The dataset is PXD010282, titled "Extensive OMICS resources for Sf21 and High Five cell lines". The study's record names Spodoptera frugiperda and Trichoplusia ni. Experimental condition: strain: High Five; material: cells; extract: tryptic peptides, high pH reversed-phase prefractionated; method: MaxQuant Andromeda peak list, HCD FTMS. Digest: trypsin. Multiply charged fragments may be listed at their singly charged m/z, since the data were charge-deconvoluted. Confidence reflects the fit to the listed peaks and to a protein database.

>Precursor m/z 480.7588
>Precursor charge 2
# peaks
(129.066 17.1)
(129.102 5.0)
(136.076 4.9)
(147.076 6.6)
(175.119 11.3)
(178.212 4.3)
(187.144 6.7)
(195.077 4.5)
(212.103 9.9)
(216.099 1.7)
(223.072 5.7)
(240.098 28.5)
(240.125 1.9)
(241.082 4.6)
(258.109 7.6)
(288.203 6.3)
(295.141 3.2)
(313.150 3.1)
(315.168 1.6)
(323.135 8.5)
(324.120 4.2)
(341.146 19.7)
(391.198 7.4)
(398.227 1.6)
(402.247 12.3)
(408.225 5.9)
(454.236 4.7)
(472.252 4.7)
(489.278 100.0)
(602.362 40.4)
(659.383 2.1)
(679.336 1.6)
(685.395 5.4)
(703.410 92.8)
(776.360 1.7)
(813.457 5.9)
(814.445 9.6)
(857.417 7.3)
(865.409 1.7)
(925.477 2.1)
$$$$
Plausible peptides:
1. EQTLSNLR (99%)
Modifications: none; Molecular formula: C39H69N13O15; Intensity explained: 73%; Bond coverage: 6 of 7; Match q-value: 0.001; Organism: Trichoplusia ni; Observed mass: 959.503 Da; Order not fixed by the main ion series: E1-Q2
Fragment annotation:
- 175.119: y1
- 240.098: b2-18
- 241.082: b2-17
- 258.109: b2
- 288.203: y2
- 315.168: internal-LSN
- 341.146: b3-18
- 402.247: y3
- 489.278: y4
- 602.362: y5
- 685.395: y6-18
- 703.410: y6
- 813.457: y7-18
- 814.445: y7-17